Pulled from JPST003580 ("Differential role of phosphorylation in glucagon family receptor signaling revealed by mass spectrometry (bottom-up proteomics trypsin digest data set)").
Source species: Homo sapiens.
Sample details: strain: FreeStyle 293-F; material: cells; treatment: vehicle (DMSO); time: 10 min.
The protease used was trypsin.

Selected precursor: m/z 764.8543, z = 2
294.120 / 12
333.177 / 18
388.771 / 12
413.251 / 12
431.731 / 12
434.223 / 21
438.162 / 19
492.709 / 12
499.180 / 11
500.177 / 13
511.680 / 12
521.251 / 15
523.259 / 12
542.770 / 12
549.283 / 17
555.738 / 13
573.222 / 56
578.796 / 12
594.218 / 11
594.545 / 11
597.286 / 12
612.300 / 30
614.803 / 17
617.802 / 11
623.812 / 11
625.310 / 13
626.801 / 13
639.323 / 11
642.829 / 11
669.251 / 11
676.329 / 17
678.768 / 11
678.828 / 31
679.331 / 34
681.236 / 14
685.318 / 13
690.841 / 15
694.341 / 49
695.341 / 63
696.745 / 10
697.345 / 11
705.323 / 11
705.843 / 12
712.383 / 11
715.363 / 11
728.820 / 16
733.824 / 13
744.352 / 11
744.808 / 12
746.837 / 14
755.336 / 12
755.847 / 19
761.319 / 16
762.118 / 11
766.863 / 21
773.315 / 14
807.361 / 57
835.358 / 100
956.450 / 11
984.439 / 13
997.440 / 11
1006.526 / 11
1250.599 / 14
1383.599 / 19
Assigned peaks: 333.177 -> y3, 434.223 -> y4, 597.286 -> y5, 694.341 -> y6, 678.828 -> y11++, 573.222 -> b4, 835.358 -> b6, 676.329 -> y6-H2O, 807.361 -> a6, 755.847 -> p-H2O++, 523.259 -> internal YVPY, 679.331 -> y11++ isotope
What it could be:
* [Carbamidomethyl]-DREDYVPYTGEK - 0.75
* D[Carbamidomethyl]REDYVPYTGEK - 0.10
* none of these - 0.15
The doubt is over which residue is modified.
Protein match: Tropomodulin-3 (TMOD3, Q9NYL9); Protein's organism: Homo sapiens